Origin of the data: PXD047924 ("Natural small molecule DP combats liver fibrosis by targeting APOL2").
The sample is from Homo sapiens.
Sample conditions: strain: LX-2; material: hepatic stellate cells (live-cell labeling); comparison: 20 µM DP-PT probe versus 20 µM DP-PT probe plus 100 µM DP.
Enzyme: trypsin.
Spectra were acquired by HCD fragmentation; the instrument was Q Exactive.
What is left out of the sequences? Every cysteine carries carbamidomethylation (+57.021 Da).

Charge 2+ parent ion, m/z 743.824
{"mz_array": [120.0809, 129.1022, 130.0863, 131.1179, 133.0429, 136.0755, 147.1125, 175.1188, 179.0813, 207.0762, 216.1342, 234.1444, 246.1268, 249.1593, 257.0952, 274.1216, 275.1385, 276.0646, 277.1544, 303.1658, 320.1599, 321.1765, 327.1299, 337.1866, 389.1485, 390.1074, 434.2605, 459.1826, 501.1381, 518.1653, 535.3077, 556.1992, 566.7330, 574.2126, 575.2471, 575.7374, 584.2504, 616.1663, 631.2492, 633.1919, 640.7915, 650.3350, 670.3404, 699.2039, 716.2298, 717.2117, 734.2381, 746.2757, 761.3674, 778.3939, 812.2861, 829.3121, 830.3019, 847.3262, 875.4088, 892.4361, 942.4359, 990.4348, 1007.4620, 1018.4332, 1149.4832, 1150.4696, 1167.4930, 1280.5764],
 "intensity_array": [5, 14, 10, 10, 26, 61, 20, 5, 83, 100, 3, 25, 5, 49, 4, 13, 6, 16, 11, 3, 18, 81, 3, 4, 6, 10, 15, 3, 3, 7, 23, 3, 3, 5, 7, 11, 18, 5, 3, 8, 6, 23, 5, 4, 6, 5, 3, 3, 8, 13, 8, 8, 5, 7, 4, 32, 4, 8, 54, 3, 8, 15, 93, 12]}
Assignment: (+43.01)-YICDNQDTISSK
Chance of being right: 75%
Runners-up: another sequence or form [25%]
Observed mass: 1485.633 Da
Peak assignments: 129.1022 y1-H2O | 130.0863 y1-NH3 | 133.0429 imm(C(cam)) | 136.0755 imm(Y) | 147.1125 y1 | 179.0813 a1 | 207.0762 b1 | 216.1342 y2-H2O | 234.1444 y2 | 246.1268 internal IC-CO | 274.1216 internal IC | 276.0646 internal CD | 303.1658 y3-H2O | 320.1599 b2 | 321.1765 y3 | 389.1485 internal ICD | 390.1074 internal CDN | 434.2605 y4 | 459.1826 internal NQDT | 518.1653 internal CDNQ | 535.3077 y5 | 575.2471 y10-H2O^2+ | 575.7374 y10-NH3^2+ | 584.2504 y10^2+ | 640.7915 y11^2+ | 650.3350 y6 | 761.3674 y7-NH3 | 778.3939 y7 | 875.4088 y8-NH3 | 892.4361 y8 | 990.4348 y9-NH3 | 1007.4620 y9 | 1149.4832 y10-H2O | 1150.4696 y10-NH3 | 1167.4930 y10 | 1280.5764 y11